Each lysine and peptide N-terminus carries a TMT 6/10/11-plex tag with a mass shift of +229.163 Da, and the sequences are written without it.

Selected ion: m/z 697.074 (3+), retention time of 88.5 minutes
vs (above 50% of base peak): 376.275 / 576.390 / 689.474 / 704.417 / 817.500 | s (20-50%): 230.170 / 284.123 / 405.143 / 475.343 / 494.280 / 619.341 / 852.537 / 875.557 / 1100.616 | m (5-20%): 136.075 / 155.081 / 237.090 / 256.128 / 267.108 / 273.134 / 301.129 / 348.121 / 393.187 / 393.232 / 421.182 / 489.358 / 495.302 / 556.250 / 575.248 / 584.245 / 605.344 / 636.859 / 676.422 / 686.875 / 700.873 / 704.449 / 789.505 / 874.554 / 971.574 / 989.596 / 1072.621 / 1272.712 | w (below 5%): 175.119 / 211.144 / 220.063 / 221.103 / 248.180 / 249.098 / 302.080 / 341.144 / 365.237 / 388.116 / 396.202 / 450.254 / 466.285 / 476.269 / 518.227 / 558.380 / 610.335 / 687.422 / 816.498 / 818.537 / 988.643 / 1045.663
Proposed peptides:
* YTPLLPGEHYITVK [high]
Modified residues: only the fixed ones; Monoisotopic mass: 2088.2025 Da; Matched intensity: 79%; Bonds covered: 11 of 13; Precursor neutral mass: 2088.200 Da
Interpreted peaks:
* 376.275 = y1
* 475.343 = y2
* 576.390 = y3
* 689.474 = y4
* 852.537 = y5
* 989.596 = y6
* 495.302 = y6++
* 1272.712 = y9
* 636.859 = y9++
* 393.232 = b1
* 494.280 = b2
* 704.417 = b4
* 817.500 = b5
* 971.574 = b7
* 1100.616 = b8
* 619.341 = b9++
* 700.873 = b10++
* 558.380 = y3-H2O
* 476.269 = b2-H2O
* 610.335 = b9-H2O++
* 365.237 = a1
* 466.285 = a2
* 676.422 = a4
* 789.505 = a5
* 1072.621 = a8
* 155.081 = internal PG
* 211.144 = internal PL
* 249.098 = internal EH-H2O
* 267.108 = internal EH
* 273.134 = internal HY-CO
* 284.123 = internal PGE
* 301.129 = internal HY
* 421.182 = internal PGEH
* 584.245 = internal PGEHY
* 136.075 = Imm-Y
* 230.170 = cleaved tag

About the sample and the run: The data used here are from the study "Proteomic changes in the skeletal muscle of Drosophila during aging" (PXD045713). Sample species: Drosophila melanogaster. enzyme=trypsin. Instrument = Orbitrap Fusion; fragmentation = HCD.